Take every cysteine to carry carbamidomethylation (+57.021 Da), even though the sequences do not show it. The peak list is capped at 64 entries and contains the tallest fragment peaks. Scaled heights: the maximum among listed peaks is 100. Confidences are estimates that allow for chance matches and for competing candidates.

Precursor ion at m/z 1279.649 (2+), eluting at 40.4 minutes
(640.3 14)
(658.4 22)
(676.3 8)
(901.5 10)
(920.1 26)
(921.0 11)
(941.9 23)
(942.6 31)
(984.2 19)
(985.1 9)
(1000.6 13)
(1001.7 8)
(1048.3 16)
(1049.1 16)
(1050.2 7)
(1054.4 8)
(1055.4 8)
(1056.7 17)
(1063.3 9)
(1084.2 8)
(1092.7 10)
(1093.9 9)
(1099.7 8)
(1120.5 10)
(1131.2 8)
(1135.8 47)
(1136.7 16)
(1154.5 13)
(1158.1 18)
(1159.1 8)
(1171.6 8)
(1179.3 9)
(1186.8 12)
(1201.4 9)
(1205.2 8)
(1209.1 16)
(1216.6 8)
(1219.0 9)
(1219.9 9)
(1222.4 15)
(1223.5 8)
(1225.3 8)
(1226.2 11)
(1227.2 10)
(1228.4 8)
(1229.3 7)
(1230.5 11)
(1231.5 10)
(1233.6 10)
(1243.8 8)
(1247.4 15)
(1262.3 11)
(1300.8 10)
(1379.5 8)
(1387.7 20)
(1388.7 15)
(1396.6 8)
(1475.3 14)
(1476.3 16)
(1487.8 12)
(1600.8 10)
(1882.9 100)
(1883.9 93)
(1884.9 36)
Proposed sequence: GTSTETVPNANVSGGSVVADLN(deam)GLAVK
Certainty: 80%
Fragment matches:
(640.3 14) = ?
(658.4 22) = b7-H2O
(676.3 8) = b7
(901.5 10) = y9
(920.1 26) = ?
(921.0 11) = ?
(941.9 23) = y20++
(942.6 31) = ?
(984.2 19) = ?
(985.1 9) = ?
(1000.6 13) = y10
(1001.7 8) = y10 isotope
(1048.3 16) = ?
(1049.1 16) = ?
(1050.2 7) = ?
(1054.4 8) = b11-H2O
(1055.4 8) = b11-NH3
(1056.7 17) = ?
(1063.3 9) = ?
(1084.2 8) = ?
(1092.7 10) = ?
(1093.9 9) = ?
(1099.7 8) = y11
(1120.5 10) = ?
(1131.2 8) = ?
(1135.8 47) = ?
(1136.7 16) = ?
(1154.5 13) = b12-NH3
(1158.1 18) = ?
(1159.1 8) = ?
(1171.6 8) = b12
(1179.3 9) = ?
(1186.8 12) = y12
(1201.4 9) = ?
(1205.2 8) = ?
(1209.1 16) = ?
(1216.6 8) = ?
(1219.0 9) = ?
(1219.9 9) = ?
(1222.4 15) = ?
(1223.5 8) = ?
(1225.3 8) = ?
(1226.2 11) = ?
(1227.2 10) = ?
(1228.4 8) = ?
(1229.3 7) = ?
(1230.5 11) = ?
(1231.5 10) = ?
(1233.6 10) = ?
(1243.8 8) = y13
(1247.4 15) = ?
(1262.3 11) = ?
(1300.8 10) = y14
(1379.5 8) = ?
(1387.7 20) = y15
(1388.7 15) = y15 isotope
(1396.6 8) = ?
(1475.3 14) = ?
(1476.3 16) = ?
(1487.8 12) = ?
(1600.8 10) = y17
(1882.9 100) = y20
(1883.9 93) = y20 isotope
(1884.9 36) = ?

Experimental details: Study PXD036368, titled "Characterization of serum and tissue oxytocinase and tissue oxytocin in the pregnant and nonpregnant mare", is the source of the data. This sample is of Equus caballus origin. The proteins were cleaved with trypsin. Run on Orbitrap Fusion. Low-resolution MS/MS; allow 0.5 m/z on fragment masses.